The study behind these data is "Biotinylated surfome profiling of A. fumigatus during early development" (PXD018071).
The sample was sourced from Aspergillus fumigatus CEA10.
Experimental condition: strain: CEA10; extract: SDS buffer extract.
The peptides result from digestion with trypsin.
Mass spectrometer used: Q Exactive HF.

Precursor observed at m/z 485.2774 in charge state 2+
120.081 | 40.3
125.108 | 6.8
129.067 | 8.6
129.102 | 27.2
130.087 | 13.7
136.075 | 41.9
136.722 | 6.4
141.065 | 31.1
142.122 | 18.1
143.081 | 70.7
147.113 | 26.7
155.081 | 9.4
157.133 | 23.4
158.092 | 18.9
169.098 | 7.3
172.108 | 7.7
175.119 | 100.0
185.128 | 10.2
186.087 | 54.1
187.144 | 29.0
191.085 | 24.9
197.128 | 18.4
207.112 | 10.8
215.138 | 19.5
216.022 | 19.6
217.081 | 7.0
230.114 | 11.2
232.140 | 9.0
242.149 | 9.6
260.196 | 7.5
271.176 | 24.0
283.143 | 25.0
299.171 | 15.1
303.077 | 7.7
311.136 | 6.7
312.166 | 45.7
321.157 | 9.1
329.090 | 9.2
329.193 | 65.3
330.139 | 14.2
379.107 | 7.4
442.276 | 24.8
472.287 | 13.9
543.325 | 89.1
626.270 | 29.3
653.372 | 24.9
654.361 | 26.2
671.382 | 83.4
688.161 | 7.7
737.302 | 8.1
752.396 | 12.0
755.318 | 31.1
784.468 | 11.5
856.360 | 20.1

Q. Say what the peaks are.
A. 175.119 is y1; 232.140 is y2; 329.193 is y3; 442.276 is y4; 543.325 is y5; 671.382 is y6; 784.468 is y7; 186.087 is b3; 299.171 is b4; 312.166 is y3-NH3; 653.372 is y6-H2O; 654.361 is y6-NH3; 158.092 is a3; 271.176 is a4; 129.067 is internal GA; 155.081 is internal PG; 157.133 is internal AI-CO; 185.128 is internal AI; 187.144 is internal TL-CO; 197.128 is internal TL-H2O; 215.138 is internal TL; 230.114 is internal QT; 242.149 is internal IQ

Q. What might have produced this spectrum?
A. GGAIQTLPGR
Estimated confidence: very high, 99%
Other contenders: nothing close

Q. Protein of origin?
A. Uncharacterized protein (KXV57_001559, A0A8H4I9K6), residues 29 to 38.

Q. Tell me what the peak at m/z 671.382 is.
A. m/z 671.382 corresponds to y6, i.e. the last 6 residues (QTLPGR), charge 1+.

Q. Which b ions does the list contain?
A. b3 and b4.